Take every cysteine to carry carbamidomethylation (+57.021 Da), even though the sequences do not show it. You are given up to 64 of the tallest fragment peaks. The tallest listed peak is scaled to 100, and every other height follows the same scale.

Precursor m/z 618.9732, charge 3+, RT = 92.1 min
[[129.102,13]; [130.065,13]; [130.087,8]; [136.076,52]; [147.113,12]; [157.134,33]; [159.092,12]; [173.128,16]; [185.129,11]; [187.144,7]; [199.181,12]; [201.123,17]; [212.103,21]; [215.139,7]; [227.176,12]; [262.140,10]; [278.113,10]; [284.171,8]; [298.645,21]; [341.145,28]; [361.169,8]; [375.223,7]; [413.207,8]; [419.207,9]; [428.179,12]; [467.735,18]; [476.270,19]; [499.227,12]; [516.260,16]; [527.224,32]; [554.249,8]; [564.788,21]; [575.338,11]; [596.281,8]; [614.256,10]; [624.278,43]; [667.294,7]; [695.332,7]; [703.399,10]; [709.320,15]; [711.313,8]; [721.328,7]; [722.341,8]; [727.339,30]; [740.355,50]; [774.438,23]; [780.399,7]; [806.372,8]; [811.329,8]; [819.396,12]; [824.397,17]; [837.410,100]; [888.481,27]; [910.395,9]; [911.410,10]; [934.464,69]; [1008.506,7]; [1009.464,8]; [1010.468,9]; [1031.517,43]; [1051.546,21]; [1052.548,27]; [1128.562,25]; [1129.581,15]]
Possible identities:
* ISPNEWPPPPPTEEHK, probability 99%
Modified residues: none
Mass error: +1.6 ppm
Share of listed intensity explained: 60%
Cleavages seen: 10 of 15
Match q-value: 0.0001
Source protein: Protein phosphatase CheZ (cheZ, O24976)
Protein positions: 71-86
Taxon: Helicobacter pylori
Precursor neutral mass: 1853.898 Da
Explained peaks: 147.113 is y1, 284.171 is y2, 413.207 is y3, 740.355 is y6, 837.410 is y7, 419.207 is y7++, 934.464 is y8, 467.735 is y8++, 1031.517 is y9, 516.260 is y9++, 1128.562 is y10, 564.788 is y10++, 722.341 is y12++, 201.123 is b2, 727.339 is b6, 824.397 is b7, 129.102 is y1-H2O, 130.087 is y1-NH3, 819.396 is y7-H2O, 709.320 is b6-H2O, 806.372 is b7-H2O, 173.128 is a2, 212.103 is internal-PN, 341.145 is internal-PNE, 428.179 is internal-SPNE, 527.224 is internal-PNEW, 554.249 is internal-PPTEE, 624.278 is internal-PNEWP, 721.328 is internal-PNEWPP, 159.092 is immonium W

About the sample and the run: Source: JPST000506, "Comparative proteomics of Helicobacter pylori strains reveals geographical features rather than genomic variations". Sample details: organism: Helicobacter pylori. Enzyme used for proteolysis: trypsin.